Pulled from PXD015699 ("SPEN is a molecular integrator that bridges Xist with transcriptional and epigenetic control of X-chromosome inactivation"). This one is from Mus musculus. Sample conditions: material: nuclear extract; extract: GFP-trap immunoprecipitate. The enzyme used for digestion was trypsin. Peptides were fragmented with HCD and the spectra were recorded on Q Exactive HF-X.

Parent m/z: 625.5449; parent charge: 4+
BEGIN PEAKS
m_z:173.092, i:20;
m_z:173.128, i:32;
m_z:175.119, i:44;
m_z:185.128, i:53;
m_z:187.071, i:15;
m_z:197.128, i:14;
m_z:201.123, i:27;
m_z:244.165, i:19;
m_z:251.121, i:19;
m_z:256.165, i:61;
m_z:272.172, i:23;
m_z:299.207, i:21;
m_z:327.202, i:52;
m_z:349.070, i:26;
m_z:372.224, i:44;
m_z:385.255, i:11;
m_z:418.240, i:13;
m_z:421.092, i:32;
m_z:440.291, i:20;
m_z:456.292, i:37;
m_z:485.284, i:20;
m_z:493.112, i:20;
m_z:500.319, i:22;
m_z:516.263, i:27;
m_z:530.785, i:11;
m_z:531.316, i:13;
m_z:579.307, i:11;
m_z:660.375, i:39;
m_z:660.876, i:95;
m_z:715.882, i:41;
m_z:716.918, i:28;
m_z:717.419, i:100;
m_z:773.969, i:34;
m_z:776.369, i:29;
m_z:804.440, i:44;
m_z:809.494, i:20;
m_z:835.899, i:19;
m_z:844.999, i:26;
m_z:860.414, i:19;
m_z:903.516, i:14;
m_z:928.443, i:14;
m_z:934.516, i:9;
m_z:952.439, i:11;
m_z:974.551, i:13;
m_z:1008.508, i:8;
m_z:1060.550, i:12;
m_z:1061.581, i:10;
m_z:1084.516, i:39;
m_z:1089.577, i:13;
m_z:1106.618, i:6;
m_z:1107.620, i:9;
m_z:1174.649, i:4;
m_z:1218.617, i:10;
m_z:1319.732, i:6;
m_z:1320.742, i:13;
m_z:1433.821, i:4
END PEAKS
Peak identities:
173.092,b2
175.119,y1
418.240,y3
531.316,y4
776.369,y21^3
804.440,y7
903.516,y8
928.443,y16^2
974.551,y9
1089.577,y10
1218.617,y11
Best hit: ATGEADVHFDTHEDAVAAMLKDR 90%
Modified residues: none
Molecular formula: C105H163N31O38S
Calculated monoisotopic mass: 2498.1496 Da
Precursor mass error: +0.4 ppm
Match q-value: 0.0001
From protein: G-rich sequence factor 1 (Grsf1, Q8C5Q4)
Protein positions: 438-460
Taxon: Mus musculus
Precursor neutral mass: 2498.150 Da
Order taken from the database: A1-T2, G3-V7, H8-H12, A17-M19, K21-D22
Probably mixed in: LAAAILGGVDQIHIKPGAK (3+, m/z 624.71): b2 185.128, b3 256.165, b4 327.202, y4 372.224, y5 500.319